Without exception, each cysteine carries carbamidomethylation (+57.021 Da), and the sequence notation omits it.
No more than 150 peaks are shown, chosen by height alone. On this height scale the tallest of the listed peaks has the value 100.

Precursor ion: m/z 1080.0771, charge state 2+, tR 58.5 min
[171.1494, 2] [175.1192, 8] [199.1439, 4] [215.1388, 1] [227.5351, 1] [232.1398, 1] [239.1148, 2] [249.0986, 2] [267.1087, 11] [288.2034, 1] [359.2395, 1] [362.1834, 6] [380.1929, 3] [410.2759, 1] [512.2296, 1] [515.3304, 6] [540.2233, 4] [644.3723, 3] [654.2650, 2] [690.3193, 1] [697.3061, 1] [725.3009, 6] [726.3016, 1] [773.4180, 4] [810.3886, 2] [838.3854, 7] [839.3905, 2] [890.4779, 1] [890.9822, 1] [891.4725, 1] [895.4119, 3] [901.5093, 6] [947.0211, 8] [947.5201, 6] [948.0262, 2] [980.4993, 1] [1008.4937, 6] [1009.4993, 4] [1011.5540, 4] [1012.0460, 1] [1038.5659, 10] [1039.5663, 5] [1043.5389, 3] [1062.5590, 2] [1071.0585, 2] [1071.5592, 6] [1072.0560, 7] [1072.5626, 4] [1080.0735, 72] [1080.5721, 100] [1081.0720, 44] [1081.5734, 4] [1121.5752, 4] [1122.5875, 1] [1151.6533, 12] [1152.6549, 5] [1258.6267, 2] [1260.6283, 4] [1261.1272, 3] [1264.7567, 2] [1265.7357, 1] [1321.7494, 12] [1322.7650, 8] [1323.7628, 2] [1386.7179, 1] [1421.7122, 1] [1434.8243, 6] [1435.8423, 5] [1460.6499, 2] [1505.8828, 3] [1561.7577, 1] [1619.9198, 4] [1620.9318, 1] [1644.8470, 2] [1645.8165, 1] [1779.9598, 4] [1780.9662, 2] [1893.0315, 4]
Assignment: HELCNALGILHKEEGVALR
Probability correct: 0.99
Lower-ranked matches: nothing close
Precursor error: +3.7 ppm | Share of listed intensity explained: 89% | Cleavages seen: 17 of 18 | Protein's organism: Myxococcus xanthus | Measured neutral mass: 2158.140 Da
Annotated peaks: y1 at 175.1192, a2 at 239.1148, b2-18 at 249.0986, b2 at 267.1087, y2 at 288.2034, y3 at 359.2395, b3-18 at 362.1834, b3 at 380.1929, a4 at 512.2296, y5 at 515.3304, b4 at 540.2233, y6 at 644.3723, b5 at 654.2650, a6 at 697.3061, b6 at 725.3009, b6 isotope at 726.3016, y7 at 773.4180, a7 at 810.3886, b7 at 838.3854, b7 isotope at 839.3905, y16^2+ at 890.4779, y16^2+ isotope at 890.9822, b8 at 895.4119, y8 at 901.5093, y17^2+ at 947.0211, y17^2+ isotope at 947.5201, y17^2+ 2nd isotope at 948.0262, a9 at 980.4993, b9 at 1008.4937, b9 isotope at 1009.4993, y18^2+ at 1011.5540, y9 at 1038.5659, y9 isotope at 1039.5663, parent-18^2+ at 1071.0585, parent-17^2+ at 1071.5592, parent-17^2+ isotope at 1072.0560, parent-17^2+ 2nd isotope at 1072.5626, parent^2+ at 1080.0735, parent^2+ isotope at 1080.5721, parent^2+ 2nd isotope at 1081.0720, parent^2+ 3rd isotope at 1081.5734, b10 at 1121.5752, b10 isotope at 1122.5875, y10 at 1151.6533, y10 isotope at 1152.6549, b11 at 1258.6267, y12 at 1321.7494, b12 at 1386.7179, y13 at 1434.8243, y14 at 1505.8828, y15 at 1619.9198, y15 isotope at 1620.9318, y16 at 1779.9598, y16 isotope at 1780.9662, y17 at 1893.0315

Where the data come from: Source species: Myxococcus xanthus DK 1622. Conditions of this sample: strain: DK1622 derivative. enzyme=trypsin. Instrument | Q Exactive.